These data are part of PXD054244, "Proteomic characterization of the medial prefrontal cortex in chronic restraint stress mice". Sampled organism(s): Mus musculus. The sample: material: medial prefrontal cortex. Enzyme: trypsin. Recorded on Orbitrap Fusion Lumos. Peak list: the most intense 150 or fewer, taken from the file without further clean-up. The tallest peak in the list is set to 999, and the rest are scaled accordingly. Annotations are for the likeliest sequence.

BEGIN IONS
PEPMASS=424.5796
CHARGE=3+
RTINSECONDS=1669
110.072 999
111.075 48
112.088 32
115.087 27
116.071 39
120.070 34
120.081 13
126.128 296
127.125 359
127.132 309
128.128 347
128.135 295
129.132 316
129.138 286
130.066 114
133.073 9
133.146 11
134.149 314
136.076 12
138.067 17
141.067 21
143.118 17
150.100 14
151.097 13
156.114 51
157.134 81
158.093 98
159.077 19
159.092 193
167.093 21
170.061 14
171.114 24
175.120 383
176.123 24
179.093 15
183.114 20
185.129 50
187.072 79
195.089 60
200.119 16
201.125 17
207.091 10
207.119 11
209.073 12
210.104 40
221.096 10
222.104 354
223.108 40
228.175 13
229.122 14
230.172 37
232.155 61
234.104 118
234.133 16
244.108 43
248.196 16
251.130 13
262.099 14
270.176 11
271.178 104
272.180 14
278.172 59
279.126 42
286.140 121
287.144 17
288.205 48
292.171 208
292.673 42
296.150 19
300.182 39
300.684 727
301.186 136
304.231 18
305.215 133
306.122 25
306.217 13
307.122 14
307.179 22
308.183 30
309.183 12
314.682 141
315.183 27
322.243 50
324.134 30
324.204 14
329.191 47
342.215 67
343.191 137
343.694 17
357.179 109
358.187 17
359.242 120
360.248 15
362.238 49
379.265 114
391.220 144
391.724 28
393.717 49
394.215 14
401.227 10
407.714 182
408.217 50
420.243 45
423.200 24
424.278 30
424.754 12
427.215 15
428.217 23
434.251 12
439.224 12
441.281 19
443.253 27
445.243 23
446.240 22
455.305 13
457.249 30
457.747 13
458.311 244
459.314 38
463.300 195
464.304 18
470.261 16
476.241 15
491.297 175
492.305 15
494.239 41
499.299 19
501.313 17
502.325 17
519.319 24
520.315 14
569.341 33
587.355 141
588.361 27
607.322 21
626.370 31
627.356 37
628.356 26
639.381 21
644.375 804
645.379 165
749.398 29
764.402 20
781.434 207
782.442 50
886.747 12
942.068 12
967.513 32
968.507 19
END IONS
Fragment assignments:
110.072 → H immonium
111.075 → H immonium iso1
112.088 → R-NH3 immonium
126.128 → reporter
127.125 → reporter
127.132 → reporter
128.128 → reporter
128.135 → reporter
129.132 → reporter
129.138 → reporter
133.146 → reporter
134.149 → reporter
143.118 → VA-CO internal
157.134 → AI-CO internal
158.093 → y1-NH3
159.077 → GE-CO internal
159.092 → W immonium
167.093 → HG-CO internal
171.114 → VA internal
175.120 → y1
176.123 → y1 iso1
185.129 → AI internal
187.072 → GE internal
195.089 → HG internal
271.178 → y2-NH3
272.180 → y2-NH3 iso1
286.140 → GEV internal
287.144 → GEV internal iso1
288.205 → y2
305.215 → whole tag
306.122 → HGE-H2O internal
306.217 → whole tag iso1
314.682 → b2^2
315.183 → b2^2 iso1
324.134 → HGE internal
342.215 → y3-NH3
343.191 → b3^2
343.694 → b3^2 iso1
357.179 → GEVA internal
359.242 → y3
360.248 → y3 iso1
391.220 → y7^2
391.724 → y7^2 iso1
407.714 → b4^2
408.217 → b4^2 iso1
423.200 → HGEV internal
441.281 → y4-NH3
457.249 → b5^2
457.747 → b5^2 iso1
458.311 → y4
459.314 → y4 iso1
463.300 → a1
464.304 → a1 iso1
491.297 → b1
569.341 → y5-H2O
587.355 → y5
588.361 → y5 iso1
626.370 → y6-H2O
644.375 → y6
645.379 → y6 iso1
764.402 → y7-NH3
781.434 → y7
782.442 → y7 iso1
Putative peptide: [TMTpro]-WHGEVAIR, very strong, 99%
Modified residues: a TMTpro tag on the N-terminus | Elemental formula: C52[13C]7H91N15[15N]2O14 | Theoretical neutral mass: 1270.7107 Da | Precursor error: +4.9 ppm | Explained intensity: 70% | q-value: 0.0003 | Neutral mass: 1270.717 Da | Order taken from the database: none